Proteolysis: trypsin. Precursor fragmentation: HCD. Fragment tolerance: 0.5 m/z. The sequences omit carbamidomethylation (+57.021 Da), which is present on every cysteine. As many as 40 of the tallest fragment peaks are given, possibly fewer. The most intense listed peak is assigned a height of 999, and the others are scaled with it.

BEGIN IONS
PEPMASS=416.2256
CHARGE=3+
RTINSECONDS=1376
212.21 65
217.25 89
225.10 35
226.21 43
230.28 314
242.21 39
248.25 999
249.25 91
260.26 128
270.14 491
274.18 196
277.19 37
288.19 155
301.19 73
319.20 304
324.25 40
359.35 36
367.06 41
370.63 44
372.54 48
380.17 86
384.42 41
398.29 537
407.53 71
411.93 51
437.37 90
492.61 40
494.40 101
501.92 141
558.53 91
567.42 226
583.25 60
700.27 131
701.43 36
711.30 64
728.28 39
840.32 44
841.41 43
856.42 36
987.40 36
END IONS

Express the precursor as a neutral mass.
Result 1245.655 Da; calc: (m/z − 1.00728) × 3.

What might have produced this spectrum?
MKFEQSHVLK
ID confidence: almost certain
Alternatives: none in contention

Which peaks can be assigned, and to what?
y3 (359.35); y5 (583.25); y6 (711.30); y7 (840.32); y9++ (558.53); y2 or b2 (260.26); b8++ or y8++ (494.40)

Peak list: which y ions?
y3, y5, y6, y7 and y9.

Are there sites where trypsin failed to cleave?
1 in total, after K2.

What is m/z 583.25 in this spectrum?
Peak m/z 583.25 -> y5: the last 5 residues (SHVLK), charge 1+.

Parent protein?
L-glutamine--4-(methylsulfanyl)-2-oxobutanoate aminotransferase (mtnE, O31665), residues 1 to 10.